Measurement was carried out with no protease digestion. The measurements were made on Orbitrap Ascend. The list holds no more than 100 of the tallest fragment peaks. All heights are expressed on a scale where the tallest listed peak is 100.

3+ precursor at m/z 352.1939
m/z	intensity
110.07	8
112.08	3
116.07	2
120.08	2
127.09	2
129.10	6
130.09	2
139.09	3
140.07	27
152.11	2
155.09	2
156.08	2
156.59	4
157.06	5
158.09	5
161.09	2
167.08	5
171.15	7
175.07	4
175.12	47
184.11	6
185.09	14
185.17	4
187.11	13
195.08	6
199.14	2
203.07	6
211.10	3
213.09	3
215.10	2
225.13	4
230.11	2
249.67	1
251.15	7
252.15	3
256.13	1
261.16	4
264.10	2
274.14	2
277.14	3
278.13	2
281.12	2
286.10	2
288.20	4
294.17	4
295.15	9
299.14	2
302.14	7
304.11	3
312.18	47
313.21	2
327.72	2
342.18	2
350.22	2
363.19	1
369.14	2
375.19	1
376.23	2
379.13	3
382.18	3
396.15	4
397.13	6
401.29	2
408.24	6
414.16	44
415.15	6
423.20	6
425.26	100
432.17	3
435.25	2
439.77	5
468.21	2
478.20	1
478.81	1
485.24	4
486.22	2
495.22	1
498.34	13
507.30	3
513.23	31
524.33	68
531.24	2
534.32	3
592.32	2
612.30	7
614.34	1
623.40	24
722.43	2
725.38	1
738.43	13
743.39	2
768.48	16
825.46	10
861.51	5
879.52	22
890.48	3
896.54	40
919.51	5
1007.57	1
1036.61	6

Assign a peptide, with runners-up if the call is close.
- QTSDVVIHR, confident

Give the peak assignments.
110.07 imm(H)
156.59 y2^2
158.09 y1-NH3
171.15 int VV-CO
175.07 int SD-CO
175.12 y1
187.11 int DV-CO
199.14 int VV
203.07 int SD
213.09 b2-NH3
215.10 int DV
230.11 b2
251.15 int IH
286.10 int TSD-H2O
294.17 y2-H2O
295.15 y2-NH3
299.14 b3-H2O
302.14 int SDV
304.11 int TSD
312.18 y2
350.22 int VIH
408.24 y3-NH3
414.16 b4-H2O
415.15 b4-NH3
425.26 y3
432.17 b4
507.30 y4-NH3
513.23 b5-H2O
524.33 y4
531.24 b5
612.30 b6-H2O
623.40 y5
725.38 b7-H2O
738.43 y6
825.46 y7
Looks chimeric with: GTQNRPLLR [z=3] - y2 288.20, y3 401.29, y4 498.34, y6 768.48, y7 896.54